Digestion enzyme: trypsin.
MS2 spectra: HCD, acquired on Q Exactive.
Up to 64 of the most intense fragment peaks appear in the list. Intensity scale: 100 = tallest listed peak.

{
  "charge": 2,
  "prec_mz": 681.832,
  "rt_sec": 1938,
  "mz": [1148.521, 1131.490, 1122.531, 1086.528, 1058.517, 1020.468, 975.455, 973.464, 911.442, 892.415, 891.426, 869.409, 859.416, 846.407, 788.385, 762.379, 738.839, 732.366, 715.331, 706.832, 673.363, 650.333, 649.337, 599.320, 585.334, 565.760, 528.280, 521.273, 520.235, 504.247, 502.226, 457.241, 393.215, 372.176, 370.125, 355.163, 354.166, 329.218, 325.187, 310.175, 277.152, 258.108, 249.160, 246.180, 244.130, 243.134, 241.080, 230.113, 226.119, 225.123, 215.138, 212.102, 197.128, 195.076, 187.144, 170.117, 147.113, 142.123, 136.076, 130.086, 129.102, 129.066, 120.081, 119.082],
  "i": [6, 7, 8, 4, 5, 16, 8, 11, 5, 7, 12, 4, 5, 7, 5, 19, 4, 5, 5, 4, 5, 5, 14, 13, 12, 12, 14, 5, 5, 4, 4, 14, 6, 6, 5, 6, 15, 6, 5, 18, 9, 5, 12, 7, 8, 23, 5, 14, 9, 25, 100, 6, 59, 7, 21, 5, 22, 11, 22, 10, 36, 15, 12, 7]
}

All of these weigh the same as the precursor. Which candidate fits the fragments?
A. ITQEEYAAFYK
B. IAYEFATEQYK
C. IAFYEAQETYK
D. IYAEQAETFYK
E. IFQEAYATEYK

A, ITQEEYAAFYK. The matched b and y ions number 10 for A, 2 for B, 2 for C, 5 for D and 2 for E.

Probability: 99%
What each peak is: 120.081 (Imm-F); 129.102 (y1-18); 130.086 (y1-17); 136.076 (Imm-Y); 147.113 (y1); 187.144 (a2); 197.128 (b2-18); 212.102 (int. TQ-18); 215.138 (b2); 230.113 (int. TQ); 258.108 (int. QE); 310.175 (y2); 325.187 (b3-18); 457.241 (y3); 502.226 (y8-17^2); 528.280 (y4); 565.760 (y9-18^2); 599.320 (y5); 762.379 (y6); 891.426 (y7); 1020.468 (y8); 1131.490 (y9-17); 1148.521 (y9)